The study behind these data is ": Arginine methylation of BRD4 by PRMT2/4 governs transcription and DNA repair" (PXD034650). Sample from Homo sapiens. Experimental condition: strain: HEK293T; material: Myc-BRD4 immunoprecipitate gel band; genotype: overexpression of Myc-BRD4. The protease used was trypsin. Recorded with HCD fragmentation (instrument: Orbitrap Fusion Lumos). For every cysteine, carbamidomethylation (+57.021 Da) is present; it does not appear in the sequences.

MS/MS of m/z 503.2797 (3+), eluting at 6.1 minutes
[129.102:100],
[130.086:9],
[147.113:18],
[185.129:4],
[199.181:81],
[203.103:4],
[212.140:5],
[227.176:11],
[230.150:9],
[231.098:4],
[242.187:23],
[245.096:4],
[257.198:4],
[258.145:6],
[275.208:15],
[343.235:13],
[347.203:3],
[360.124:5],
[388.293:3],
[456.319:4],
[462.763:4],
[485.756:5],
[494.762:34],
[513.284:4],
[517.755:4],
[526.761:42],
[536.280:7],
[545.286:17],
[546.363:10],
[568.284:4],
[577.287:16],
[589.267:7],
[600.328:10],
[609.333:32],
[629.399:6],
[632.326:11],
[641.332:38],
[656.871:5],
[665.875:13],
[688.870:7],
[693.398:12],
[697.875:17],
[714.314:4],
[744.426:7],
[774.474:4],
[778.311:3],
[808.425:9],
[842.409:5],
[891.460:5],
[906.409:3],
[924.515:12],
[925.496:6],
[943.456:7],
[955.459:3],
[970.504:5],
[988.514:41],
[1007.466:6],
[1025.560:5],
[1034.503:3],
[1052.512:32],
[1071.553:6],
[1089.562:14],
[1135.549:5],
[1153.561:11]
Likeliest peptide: IIKTPM[Oxidation]DM[Oxidation]GTIKK - firm
Chemical formula: C65H118N16O20S2
Monoisotopic mass: 1506.8150 Da
Error: +1.5 ppm
Cleavages seen: 11 of 12
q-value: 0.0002
Neutral mass: 1506.817 Da
Order not fixed by the main ion series: G9-T10
Explained peaks:
y1-H2O: 129.10
a2: 199.18
y9++: 526.76
y9-CH4SO: 988.51
y11++: 641.33
y9-CH4SO++: 494.76
y9: 1052.51
y11-CH4SO++: 609.33
int IK: 242.19
y1: 147.11
y12++: 697.88
y10-CH4SO++: 545.29
y10++: 577.29
y2: 275.21
y10-CH4SO: 1089.56
y12-CH4SO++: 665.88
int IKT: 343.24
y6: 693.40
y11-H2O++: 632.33
b2: 227.18
y10: 1153.56
y5: 546.36
int KT: 230.15
y7: 808.43
y1-NH3: 130.09
y12-H2O++: 688.87
y7-CH4SO: 744.43
y6-CH4SO: 629.40
int PM[Oxidation]D: 360.12
y8-CH4SO: 891.46
int KT-H2O: 212.14
y10-H2O: 1135.55
y9-H2O++: 517.76
b4: 456.32
y10-H2O++: 568.28
int PM[Oxidation]: 245.10
y2-H2O: 257.20
y3: 388.29
y8: 955.46
y9-H2O: 1034.50
y6++: 347.20